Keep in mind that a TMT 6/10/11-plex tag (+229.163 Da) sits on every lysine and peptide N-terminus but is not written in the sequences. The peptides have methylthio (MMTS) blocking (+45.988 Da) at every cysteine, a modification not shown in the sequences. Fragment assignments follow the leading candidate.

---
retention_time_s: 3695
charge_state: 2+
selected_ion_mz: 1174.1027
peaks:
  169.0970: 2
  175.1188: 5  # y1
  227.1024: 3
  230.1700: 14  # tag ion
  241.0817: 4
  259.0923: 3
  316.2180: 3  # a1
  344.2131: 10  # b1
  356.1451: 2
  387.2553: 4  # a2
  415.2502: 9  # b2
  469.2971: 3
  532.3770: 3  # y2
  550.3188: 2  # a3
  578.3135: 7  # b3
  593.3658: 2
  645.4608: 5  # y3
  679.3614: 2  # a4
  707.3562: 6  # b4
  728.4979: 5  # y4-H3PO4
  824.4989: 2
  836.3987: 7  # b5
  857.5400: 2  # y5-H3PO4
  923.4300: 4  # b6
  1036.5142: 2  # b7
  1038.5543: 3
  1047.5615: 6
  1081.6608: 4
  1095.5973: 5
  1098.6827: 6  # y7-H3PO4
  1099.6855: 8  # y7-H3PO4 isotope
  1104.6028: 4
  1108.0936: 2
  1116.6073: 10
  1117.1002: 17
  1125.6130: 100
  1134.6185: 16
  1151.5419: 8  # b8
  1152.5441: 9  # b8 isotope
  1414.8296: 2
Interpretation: NAYEESLDQLET(+79.97)LKR
Conf.: very strong, 99%
Error: +1.5 ppm; Matched intensity: 39%; Bond coverage: 11 of 14; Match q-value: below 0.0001; Residues the ladder does not order: Q9-T12

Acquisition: The analysed material came from Mus musculus. Conditions of this sample: strain: C57BL/6J; material: quadriceps muscle; extract: TiO2 phosphopeptide enrichment (acetyl-lysine flow-through); sex: male; mixed groups: young, aged, aged + Corylin, pooled reference. The peptides result from digestion with trypsin. Instrument: Orbitrap Fusion Lumos.